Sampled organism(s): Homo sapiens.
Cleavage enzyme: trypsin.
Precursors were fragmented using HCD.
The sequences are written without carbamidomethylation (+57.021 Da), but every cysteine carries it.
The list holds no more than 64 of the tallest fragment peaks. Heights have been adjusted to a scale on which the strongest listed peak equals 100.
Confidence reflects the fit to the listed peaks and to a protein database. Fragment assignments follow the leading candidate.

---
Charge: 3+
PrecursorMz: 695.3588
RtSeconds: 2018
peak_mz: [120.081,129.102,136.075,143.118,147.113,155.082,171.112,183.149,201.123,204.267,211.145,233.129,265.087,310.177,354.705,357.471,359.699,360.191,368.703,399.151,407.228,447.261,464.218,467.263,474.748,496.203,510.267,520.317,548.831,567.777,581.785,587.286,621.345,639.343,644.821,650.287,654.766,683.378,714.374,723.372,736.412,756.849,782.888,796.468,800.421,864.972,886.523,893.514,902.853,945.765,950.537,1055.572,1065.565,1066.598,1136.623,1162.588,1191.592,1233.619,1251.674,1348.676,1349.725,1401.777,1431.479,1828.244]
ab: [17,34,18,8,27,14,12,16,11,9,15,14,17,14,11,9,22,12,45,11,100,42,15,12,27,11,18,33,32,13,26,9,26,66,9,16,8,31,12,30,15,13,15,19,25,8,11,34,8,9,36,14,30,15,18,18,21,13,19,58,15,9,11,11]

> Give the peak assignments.
m/z 147.113: y1 +K
m/z 310.177: y2 +Y
m/z 407.228: y3 +P
m/z 520.317: y4 +L
m/z 683.378: y5 +Y
m/z 796.468: y6 +L
m/z 893.514: y7 +P
m/z 447.261: y7 2+
m/z 950.537: y8 +G
m/z 1065.565: y9 +D
m/z 1348.676: y12 +PDA
m/z 723.372: y13 2+ +P
m/z 800.421: y15 2+ +PG
m/z 171.112: b1 +[Acetyl]-K
m/z 639.343: b6
m/z 736.412: b7 +P
m/z 368.703: b7 2+
m/z 474.748: b9 2+ +PD
m/z 510.267: b10 2+ +A
m/z 567.777: b11 2+ +D
m/z 644.821: b13 2+ +GP
m/z 782.888: b15 2+ +LY
m/z 129.102: y1-H2O
m/z 1233.619: y11-H2O
m/z 714.374: y13-H2O 2+
m/z 467.263: b4-H2O
m/z 621.345: b6-H2O
m/z 359.699: b7-H2O 2+
m/z 360.191: b7-NH3 2+
m/z 587.286: b12-H2O 2+
m/z 143.118: a1
m/z 155.082: internal PG
m/z 183.149: internal PL-CO
m/z 211.145: internal PL
m/z 399.151: internal PDAD
m/z 464.218: internal PGPPD
m/z 496.203: internal PPDAD
m/z 136.075: imm. Y

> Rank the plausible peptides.
[Acetyl]-KKGEPGPPDADGPLYLPYK
Est. probability: 0.99

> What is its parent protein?
Ribosome-binding protein 1 (RRBP1, Q9P2E9), residues 633 to 651.

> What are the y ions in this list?
y1, y2, y3, y4, y5, y6, y7, y8, y9, y12, y13 and y15.